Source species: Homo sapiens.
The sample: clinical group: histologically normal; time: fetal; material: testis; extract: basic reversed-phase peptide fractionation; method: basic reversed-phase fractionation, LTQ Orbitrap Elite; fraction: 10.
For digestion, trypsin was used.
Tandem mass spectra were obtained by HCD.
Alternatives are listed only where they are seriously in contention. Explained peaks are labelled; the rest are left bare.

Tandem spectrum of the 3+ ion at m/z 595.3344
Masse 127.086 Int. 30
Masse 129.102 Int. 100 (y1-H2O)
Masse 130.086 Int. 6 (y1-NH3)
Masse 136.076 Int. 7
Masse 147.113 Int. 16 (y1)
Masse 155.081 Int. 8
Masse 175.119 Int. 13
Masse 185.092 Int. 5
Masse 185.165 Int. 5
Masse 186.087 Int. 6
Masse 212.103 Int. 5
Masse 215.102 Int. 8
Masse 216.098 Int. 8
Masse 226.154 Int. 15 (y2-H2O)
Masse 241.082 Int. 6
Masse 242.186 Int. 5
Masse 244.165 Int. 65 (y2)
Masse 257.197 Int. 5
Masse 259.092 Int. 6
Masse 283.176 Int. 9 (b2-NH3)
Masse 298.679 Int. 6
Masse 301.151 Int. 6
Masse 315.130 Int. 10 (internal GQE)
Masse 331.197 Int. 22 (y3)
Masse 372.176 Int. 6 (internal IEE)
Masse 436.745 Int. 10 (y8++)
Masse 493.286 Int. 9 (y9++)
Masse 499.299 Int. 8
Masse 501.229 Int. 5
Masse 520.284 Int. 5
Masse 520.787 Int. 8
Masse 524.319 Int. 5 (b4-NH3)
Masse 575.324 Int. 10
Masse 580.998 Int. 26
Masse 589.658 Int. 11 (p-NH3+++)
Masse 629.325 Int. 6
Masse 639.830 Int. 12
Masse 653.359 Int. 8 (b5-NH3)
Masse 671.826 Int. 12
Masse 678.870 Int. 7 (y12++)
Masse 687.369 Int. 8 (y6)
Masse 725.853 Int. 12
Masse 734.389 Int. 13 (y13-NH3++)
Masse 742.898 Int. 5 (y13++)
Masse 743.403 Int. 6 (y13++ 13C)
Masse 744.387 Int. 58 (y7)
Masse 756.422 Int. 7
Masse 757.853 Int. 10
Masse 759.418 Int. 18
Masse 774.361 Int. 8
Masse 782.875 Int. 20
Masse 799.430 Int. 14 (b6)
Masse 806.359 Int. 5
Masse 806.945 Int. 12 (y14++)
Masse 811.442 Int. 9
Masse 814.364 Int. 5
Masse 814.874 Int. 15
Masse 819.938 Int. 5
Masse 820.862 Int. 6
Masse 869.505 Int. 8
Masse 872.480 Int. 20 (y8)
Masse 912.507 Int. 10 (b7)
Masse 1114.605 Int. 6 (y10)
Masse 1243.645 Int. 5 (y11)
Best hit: (+43.01)-KKQIEELKGQEVSPK 99%
Monoisotopic mass: 1782.9840 Da; Precursor error: -1.5 ppm; Explained intensity: 56%; Bonds covered: 12 of 14; Species: Homo sapiens; Measured neutral mass: 1782.981 Da